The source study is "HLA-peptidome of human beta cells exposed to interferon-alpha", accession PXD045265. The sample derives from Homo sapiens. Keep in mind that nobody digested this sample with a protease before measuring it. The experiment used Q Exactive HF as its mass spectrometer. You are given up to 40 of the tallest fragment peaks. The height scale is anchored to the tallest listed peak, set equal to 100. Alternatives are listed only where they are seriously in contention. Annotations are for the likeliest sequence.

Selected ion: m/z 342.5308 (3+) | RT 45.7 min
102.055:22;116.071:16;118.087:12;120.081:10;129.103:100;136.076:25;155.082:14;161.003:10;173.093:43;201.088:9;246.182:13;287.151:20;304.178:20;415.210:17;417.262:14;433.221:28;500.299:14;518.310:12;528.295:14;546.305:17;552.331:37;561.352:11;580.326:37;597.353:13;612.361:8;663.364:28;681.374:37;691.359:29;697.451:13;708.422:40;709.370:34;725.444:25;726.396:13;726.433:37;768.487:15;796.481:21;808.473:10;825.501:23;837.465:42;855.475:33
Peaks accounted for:
- E immonium, 102.055
- y1, 118.087
- F immonium, 120.081
- Y immonium, 136.076
- a2, 173.093
- b2, 201.088
- y2, 246.182
- y6-NH3, 808.473
- y6, 825.501
Interpretation: AEFRIYKV, 90%
Modified residues: none | Chemical formula: C49H76N12O12 | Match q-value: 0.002 | Precursor neutral mass: 1024.571 Da | Order not fixed by the main ion series: A1-E2, F3-Y6